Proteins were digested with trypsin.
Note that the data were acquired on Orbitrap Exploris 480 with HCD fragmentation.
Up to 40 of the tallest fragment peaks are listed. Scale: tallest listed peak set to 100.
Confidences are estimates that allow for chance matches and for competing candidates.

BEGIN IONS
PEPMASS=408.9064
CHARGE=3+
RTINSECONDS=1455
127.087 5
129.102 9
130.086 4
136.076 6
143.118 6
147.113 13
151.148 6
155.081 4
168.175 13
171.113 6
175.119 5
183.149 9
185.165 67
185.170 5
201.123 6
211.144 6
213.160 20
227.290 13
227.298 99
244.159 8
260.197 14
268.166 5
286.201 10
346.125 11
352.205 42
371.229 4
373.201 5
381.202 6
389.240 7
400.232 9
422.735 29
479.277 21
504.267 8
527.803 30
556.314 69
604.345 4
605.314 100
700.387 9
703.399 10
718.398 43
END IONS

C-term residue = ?
R, arginine.

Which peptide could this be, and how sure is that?
- LGPLVEQ[Deamidated]GRVR (95%)

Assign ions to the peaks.
a2 at 143.12, b2 at 171.11, y1 at 175.12, y4^2+ at 244.16, b3 at 268.17, y9^3+ at 352.21, y6^2+ at 373.20, y7^2+ at 422.74, y8^2+ at 479.28, y9^2+ at 527.80, y10^2+ at 556.31